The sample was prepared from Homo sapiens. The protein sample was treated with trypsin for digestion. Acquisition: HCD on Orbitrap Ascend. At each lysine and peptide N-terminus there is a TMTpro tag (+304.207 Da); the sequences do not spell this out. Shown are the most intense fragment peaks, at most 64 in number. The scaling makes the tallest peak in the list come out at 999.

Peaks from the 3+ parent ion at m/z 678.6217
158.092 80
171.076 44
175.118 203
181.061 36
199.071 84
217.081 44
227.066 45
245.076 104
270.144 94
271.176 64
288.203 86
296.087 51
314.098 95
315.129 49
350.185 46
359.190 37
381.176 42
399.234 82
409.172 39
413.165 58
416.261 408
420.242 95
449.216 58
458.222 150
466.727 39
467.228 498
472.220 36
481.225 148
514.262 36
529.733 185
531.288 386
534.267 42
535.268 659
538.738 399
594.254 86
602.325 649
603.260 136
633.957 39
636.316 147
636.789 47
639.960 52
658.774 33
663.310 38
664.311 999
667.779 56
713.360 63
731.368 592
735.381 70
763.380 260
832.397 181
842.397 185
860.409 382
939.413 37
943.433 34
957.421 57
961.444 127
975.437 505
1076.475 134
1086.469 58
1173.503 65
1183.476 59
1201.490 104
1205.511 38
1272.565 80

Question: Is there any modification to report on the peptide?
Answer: Yes; phosphorylation on S5.

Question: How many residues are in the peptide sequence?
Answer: The peptide has 14 residues.

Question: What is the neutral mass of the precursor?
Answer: Mass (neutral) 2032.843 Da, computed as (m/z − 1.00728) × 3.

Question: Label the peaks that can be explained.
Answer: y1-NH3 158.092, y1 175.118, int. DE-CO 217.081, int. DE-H2O 227.066, int. DE 245.076, y2-NH3 271.176, y2 288.203, int. ADQ 315.129, y3-NH3 399.234, y3 416.261, b1 420.242, y4-NH3 514.262, y4 531.288, b2 535.268, y5 602.325, a3 636.316, y11-H3PO4^2+ 636.789, b3 664.311, y6-H2O 713.360, y6 731.368, a4 735.381, b4 763.380, b5-H3PO4 832.397, y7-H2O 842.397, y7 860.409, y8-H2O 957.421, b6-H3PO4 961.444, y8 975.437, b7-H3PO4 1076.475, y9-H2O 1086.469, y10-H3PO4 1173.503, b8-H3PO4 1205.511, y11-H3PO4 1272.565

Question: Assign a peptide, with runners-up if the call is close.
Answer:
1. DDEVS(ph)EDEEADQLR, 0.99